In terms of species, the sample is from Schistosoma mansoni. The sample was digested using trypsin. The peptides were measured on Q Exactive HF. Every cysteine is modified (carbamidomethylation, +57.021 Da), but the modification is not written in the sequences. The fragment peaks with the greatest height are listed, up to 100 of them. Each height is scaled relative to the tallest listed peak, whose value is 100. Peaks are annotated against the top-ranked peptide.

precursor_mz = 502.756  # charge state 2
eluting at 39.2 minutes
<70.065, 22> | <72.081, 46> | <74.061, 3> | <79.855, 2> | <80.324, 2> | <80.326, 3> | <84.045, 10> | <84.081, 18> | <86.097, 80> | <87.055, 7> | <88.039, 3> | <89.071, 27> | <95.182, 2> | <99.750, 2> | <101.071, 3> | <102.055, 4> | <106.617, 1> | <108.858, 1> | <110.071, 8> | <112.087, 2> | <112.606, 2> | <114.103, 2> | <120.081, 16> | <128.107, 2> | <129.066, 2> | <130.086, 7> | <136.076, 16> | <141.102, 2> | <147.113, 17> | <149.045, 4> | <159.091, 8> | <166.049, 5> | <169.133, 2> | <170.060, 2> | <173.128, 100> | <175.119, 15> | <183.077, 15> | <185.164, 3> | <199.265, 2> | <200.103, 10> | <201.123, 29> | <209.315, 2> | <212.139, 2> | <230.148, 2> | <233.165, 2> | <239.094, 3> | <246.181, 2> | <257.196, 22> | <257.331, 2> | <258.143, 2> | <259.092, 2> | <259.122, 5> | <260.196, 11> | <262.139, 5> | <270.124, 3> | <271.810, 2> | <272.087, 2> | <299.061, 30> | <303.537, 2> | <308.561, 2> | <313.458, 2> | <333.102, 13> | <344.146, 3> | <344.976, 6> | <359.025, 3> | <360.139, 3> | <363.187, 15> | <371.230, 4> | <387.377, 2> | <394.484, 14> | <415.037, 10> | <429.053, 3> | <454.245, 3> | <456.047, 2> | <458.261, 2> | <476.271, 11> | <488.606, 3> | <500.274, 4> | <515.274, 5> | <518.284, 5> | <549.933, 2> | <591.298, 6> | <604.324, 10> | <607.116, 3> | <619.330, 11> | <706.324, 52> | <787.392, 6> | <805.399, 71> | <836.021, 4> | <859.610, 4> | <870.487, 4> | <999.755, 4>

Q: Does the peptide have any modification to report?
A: No modifications to list.

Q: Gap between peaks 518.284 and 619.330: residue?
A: The difference is 101.046, which corresponds to threonine (T), residue mass 101.048.

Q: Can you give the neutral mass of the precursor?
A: M = (m/z − 1.00728) × 2 = 1003.497 Da.

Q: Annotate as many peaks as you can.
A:
immonium L/I	86.097
y6	805.399
immonium K-NH3	84.081
y1	147.113
b2-NH3	183.077
y2	260.196
y5	619.330
b2	200.103
immonium E-H2O	84.045
immonium W	159.091
y1-NH3	130.086
y6-H2O	787.392
y4	518.284
y3-H2O	371.230
immonium E	102.055
y4-H2O	500.274
internal TEE	360.139
immonium Q	101.071
immonium T	74.061

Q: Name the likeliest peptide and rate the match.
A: AQWTEELK [fairly confident]

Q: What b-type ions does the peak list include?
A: b2.

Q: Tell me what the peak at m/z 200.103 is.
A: For m/z 200.103, the assignment is b2: the first 2 residues (AQ), charge 1+.

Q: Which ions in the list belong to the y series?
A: y1, y2, y4, y5 and y6.